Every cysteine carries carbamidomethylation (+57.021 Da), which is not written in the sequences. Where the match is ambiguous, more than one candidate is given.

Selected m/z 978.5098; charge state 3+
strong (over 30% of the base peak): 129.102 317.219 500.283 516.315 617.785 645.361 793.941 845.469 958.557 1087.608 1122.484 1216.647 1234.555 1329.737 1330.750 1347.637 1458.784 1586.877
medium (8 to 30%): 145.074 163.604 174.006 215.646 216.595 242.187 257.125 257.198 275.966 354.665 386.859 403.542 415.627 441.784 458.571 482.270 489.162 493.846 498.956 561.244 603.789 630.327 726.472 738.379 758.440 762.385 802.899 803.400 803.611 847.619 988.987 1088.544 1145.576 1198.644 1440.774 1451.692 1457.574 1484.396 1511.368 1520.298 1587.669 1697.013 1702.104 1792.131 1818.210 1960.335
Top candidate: KKQDFDEDDILKELEELSLEAQGIK 0.99
Modifications: none; Calculated monoisotopic mass: 2932.4917 Da; Bond coverage: 16 of 24; From protein: Eukaryotic translation initiation factor 5B (EIF5B, O60841); Species: Homo sapiens
Marked peaks:
129.10 b2++
242.19 y2-H2O
257.13 AQG internal
257.20 b2
317.22 y3
482.27 b4-H2O
500.28 b4
516.32 y5
561.24 b9++
617.79 b10++
630.33 b5-NH3
645.36 y6
738.38 b12++
758.44 y7
762.39 b6
793.94 y14++
802.90 b13++
803.40 b13++ 13C
845.47 y8
958.56 y9
1087.61 y10
1088.54 b18++
1198.64 y11-H2O
1216.65 y11
1234.56 b10
1329.74 y12
1330.75 y12 13C
1347.64 b11
1440.77 y13-H2O
1458.78 y13
1586.88 y14

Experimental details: Sample species: Homo sapiens. The sample: clinical group: histologically normal; time: fetal; material: ovary; extract: basic reversed-phase peptide fractionation; method: basic reversed-phase fractionation, LTQ Orbitrap Elite; fraction: 10. Digestion enzyme: trypsin. The peptide ions were fragmented by HCD.